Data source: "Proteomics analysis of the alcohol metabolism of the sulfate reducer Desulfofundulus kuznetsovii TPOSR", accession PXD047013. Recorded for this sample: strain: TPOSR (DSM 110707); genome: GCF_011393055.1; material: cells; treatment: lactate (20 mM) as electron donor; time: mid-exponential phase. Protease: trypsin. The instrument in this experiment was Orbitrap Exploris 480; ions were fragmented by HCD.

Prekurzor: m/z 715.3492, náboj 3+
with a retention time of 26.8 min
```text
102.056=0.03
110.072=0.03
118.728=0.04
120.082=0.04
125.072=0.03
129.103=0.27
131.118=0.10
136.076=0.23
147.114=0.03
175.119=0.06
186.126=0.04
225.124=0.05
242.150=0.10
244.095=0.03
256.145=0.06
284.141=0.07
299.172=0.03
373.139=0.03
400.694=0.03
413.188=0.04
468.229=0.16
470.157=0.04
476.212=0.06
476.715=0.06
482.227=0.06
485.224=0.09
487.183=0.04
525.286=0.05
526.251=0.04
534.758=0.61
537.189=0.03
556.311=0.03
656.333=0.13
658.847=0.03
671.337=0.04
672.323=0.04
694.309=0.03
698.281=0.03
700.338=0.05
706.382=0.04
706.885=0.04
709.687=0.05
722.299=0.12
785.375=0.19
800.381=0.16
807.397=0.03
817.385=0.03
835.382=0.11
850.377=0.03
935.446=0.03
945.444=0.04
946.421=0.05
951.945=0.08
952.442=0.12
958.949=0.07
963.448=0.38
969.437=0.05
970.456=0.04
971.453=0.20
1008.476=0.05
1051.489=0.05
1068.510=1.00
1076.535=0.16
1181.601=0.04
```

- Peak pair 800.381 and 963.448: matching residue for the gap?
  Taking the difference yields 163.067, in agreement with tyrosine (Y), residue mass 163.063.

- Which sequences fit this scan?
  LQGKEDEYIPWEMRHNV, probability 99%

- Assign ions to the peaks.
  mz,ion
1068.51,y8
534.76,y8²⁺
963.45,b8
136.08,imm Y
971.45,y7
785.38,y6
800.38,b7
1076.54,b9
656.33,y5
952.44,y15²⁺ iso1
242.15,b2
951.95,y15²⁺
284.14,int(PW)
482.23,b8²⁺
256.15,int(PW-CO)
1051.49,y8-NH3
946.42,b8-NH3
525.29,y4
225.12,b2-NH3
945.44,b8-H2O
186.13,int(GK)
1181.60,y9
671.34,b6
935.45,a8
850.38,y13-H2O²⁺
556.31,b5
400.69,b7²⁺
102.06,imm E
110.07,imm H
537.19,int(EDEY)
299.17,b3

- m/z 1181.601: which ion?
  m/z 1181.601 is due to y9, that is, the last 9 residues (IPWEMRHNV), charge 1+.

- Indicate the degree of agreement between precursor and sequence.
  From the calculated m/z, 715.3458, an error of +4.7 ppm follows.